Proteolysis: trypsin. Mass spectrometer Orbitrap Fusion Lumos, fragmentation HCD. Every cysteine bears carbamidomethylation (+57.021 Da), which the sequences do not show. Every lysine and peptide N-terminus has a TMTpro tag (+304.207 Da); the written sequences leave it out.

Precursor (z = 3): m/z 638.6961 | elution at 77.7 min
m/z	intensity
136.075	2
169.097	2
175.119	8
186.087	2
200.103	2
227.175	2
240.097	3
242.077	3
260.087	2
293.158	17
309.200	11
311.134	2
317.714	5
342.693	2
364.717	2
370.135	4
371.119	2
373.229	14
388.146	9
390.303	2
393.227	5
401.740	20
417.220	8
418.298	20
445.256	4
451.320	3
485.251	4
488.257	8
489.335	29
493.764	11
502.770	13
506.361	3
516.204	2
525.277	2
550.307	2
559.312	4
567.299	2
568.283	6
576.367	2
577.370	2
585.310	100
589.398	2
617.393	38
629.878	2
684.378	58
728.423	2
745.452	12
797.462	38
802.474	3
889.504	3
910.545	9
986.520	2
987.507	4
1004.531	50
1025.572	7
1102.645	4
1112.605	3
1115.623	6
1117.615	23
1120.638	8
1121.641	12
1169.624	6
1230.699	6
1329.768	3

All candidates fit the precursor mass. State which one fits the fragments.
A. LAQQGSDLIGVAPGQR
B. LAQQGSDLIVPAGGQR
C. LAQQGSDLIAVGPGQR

LAQQGSDLIVPAGGQR, listed as B. Count the b and y ions that match: 18 for A, 22 for B and 18 for C.

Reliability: near certain
Labelled peaks:
* 175.12 = y1
* 417.22 = y4
* 488.26 = y5
* 585.31 = y6
* 293.16 = y6^2
* 684.38 = y7
* 342.69 = y7^2
* 797.46 = y8
* 910.55 = y9
* 1025.57 = y10
* 1112.61 = y11
* 1169.62 = y12
* 418.30 = b1
* 489.34 = b2
* 617.39 = b3
* 745.45 = b4
* 802.47 = b5
* 889.50 = b6
* 1004.53 = b7
* 1117.62 = b8
* 1230.70 = b9
* 1329.77 = b10
* 568.28 = y6-NH3
* 728.42 = b4-NH3
* 986.52 = b7-H2O
* 987.51 = b7-NH3
* 390.30 = a1
* 589.40 = a3
* 169.10 = PA internal
* 186.09 = QG internal
* 200.10 = AQ internal
* 227.18 = LI internal
* 242.08 = GSD-H2O internal
* 260.09 = GSD internal
* 388.15 = QGSD internal